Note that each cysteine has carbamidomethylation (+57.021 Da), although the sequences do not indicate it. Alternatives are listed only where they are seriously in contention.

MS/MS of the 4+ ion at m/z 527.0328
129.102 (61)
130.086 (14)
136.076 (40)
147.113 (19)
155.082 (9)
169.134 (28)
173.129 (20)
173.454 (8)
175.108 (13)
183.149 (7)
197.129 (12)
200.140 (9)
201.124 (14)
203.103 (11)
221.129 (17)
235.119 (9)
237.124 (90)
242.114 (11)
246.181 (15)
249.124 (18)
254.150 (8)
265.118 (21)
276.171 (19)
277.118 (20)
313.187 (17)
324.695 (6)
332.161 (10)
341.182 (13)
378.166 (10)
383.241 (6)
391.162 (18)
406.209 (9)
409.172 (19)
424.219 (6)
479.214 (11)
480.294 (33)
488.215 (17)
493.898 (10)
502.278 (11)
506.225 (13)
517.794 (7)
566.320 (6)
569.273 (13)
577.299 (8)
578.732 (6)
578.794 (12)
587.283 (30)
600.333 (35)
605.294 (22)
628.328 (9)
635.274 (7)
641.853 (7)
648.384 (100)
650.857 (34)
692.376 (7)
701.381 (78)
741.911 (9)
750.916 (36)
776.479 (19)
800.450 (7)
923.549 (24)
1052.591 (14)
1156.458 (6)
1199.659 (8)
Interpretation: TYSGPVVTTFEFKPAPHVK (secure, 99%)
Formula: C100H149N23O27 | Intensity explained: 89% | Observed mass: 2104.102 Da | Stretches of unproven order: T1-Y2, S3-G4
Interpreted peaks:
| m/z | ion |
|---|---|
| 129.10 | y1-H2O |
| 130.09 | y1-NH3 |
| 136.08 | imm Y |
| 147.11 | y1 |
| 155.08 | internal GP |
| 169.13 | internal PV-CO |
| 173.13 | internal VT-CO |
| 175.11 | internal TT-CO |
| 197.13 | internal PV |
| 201.12 | internal VT |
| 203.10 | internal TT |
| 221.13 | internal TF-CO |
| 235.12 | internal PH |
| 237.12 | a2 |
| 242.11 | internal SGP |
| 246.18 | y2 |
| 249.12 | internal TF |
| 254.15 | internal GPV |
| 265.12 | b2 |
| 276.17 | y5^2 |
| 277.12 | internal FE |
| 324.70 | y6^2 |
| 341.18 | internal SGPV |
| 378.17 | internal TFE |
| 383.24 | y3 |
| 391.16 | b4-H2O |
| 409.17 | b4 |
| 479.21 | internal TTFE |
| 480.29 | y4 |
| 488.22 | b5-H2O |
| 502.28 | internal PAPHV |
| 506.23 | b5 |
| 517.79 | y9-H2O^2 |
| 566.32 | y15^3 |
| 577.30 | a6 |
| 587.28 | b6-H2O |
| 600.33 | y10^2 |
| 605.29 | b6 |
| 641.85 | y11-H2O^2 |
| 648.38 | y6 |
| 650.86 | y11^2 |
| 692.38 | y12-H2O^2 |
| 701.38 | y12^2 |
| 741.91 | y13-H2O^2 |
| 750.92 | y13^2 |
| 776.48 | y7 |
| 800.45 | y14^2 |
| 923.55 | y8 |
| 1052.59 | y9 |
| 1199.66 | y10 |

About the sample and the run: Species listed for the study: Sulfurospirillum multivorans and Sulfurospirillum cavolei NBRC 109482. Sample conditions: material: cells; extract: crude extract, short SDS gel cleanup. Proteolysis was carried out with trypsin. The fragmentation method was HCD, and the measurements were made on Orbitrap Fusion.